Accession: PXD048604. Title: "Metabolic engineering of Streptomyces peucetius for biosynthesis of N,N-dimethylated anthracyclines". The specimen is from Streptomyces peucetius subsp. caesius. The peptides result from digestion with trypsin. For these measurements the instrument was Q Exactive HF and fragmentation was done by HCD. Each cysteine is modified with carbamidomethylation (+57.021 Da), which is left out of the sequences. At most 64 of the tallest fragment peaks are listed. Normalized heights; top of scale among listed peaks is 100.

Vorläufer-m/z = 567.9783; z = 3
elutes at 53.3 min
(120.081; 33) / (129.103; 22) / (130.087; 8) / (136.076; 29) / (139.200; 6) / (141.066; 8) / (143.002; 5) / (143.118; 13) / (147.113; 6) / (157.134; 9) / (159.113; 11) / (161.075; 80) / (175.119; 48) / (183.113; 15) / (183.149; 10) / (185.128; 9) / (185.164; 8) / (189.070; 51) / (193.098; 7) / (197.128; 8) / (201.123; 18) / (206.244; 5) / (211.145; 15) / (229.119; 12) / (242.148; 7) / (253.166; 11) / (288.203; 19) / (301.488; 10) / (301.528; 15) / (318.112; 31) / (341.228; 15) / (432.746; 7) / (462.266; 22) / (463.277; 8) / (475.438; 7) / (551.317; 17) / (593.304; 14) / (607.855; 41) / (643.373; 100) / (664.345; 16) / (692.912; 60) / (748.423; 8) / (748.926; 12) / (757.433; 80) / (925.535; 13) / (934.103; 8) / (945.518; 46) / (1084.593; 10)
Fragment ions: 175.119 y1, 462.266 y4, 593.304 y5, 664.345 y6, 945.518 y9, 551.317 y10²⁺, 607.855 y11²⁺, 643.373 y12²⁺, 692.912 y13²⁺, 757.433 y14²⁺, 189.070 b2, 318.112 b3, 1084.593 y10-NH3, 748.423 y14-H2O²⁺, 748.926 y14-NH3²⁺, 161.075 a2, 157.134 AI-CO internal, 183.149 PL-CO internal, 185.128 AI internal, 201.123 EV-CO internal, 211.145 PL internal, 229.119 EV internal, 341.228 AIR internal
Top candidate: GMEVAIRPLAAMTSVR
Assignment confidence: secure
Chemical formula: C72H128N22O21S2
Intensity explained: 71%